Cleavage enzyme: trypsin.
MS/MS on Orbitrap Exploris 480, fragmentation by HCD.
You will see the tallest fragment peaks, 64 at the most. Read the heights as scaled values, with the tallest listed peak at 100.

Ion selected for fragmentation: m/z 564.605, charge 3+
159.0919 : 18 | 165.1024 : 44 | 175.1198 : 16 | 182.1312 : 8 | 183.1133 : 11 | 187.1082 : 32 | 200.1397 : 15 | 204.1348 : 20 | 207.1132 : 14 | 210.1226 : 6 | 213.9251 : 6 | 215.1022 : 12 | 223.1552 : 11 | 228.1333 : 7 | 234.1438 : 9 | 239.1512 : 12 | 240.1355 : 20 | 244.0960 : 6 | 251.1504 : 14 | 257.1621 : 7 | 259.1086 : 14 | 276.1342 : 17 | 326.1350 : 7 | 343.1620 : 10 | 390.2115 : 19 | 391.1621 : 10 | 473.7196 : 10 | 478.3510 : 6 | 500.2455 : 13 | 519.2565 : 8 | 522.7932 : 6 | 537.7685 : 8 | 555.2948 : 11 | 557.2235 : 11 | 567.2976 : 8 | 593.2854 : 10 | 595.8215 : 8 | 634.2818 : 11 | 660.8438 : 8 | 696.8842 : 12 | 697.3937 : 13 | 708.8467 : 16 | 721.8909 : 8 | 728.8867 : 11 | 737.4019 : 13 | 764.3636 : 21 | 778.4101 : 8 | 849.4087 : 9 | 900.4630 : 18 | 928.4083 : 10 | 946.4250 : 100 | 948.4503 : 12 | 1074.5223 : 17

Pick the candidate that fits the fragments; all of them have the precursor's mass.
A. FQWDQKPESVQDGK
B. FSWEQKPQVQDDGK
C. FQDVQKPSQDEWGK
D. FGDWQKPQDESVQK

Answer: C

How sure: 0.99
Identified fragments:
946.4250 y8
187.1082 y2-NH3
764.3636 y13-NH3++
204.1348 y2
390.2115 y3
159.0919 immonium W
1074.5223 y9
276.1342 b2
708.8467 y12++
200.1397 internal-VQ-CO
259.1086 b2-NH3
215.1022 internal-DV
557.2235 internal-PSQDE
634.2818 y5
473.7196 y8++
593.2854 y10-NH3++
343.1620 internal-QDV
928.4083 y8-H2O
391.1621 b3
519.2565 y4
537.7685 y9++
228.1333 internal-VQ
257.1621 internal-QK